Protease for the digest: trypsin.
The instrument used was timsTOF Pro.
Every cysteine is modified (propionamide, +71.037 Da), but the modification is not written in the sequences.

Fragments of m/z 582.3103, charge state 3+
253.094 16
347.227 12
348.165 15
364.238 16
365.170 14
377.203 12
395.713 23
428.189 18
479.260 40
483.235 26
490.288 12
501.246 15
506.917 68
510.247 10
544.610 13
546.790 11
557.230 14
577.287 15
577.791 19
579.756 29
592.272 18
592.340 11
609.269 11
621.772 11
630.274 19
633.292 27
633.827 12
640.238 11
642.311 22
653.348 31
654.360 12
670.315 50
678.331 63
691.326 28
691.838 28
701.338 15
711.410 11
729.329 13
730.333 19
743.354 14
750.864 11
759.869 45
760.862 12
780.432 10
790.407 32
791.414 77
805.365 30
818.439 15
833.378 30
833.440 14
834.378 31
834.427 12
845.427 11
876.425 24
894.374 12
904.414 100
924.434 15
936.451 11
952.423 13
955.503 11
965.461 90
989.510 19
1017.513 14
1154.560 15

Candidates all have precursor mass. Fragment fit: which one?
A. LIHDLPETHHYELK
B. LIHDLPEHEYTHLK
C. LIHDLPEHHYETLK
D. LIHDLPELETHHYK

C, i.e. LIHDLPEHHYETLK.

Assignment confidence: very high
Annotated peaks: 364.238 b3; 395.713 y6++; 479.260 b4; 490.288 y4; 506.917 y12+++; 544.610 y13+++; 546.790 b9++; 577.287 y9++; 577.791 y9++ M+1; 592.340 b5; 633.827 y10++; 653.348 y5; 743.354 b12++; 750.864 y12-H2O++; 759.869 y12++; 790.407 y6; 818.439 b7; 955.503 b8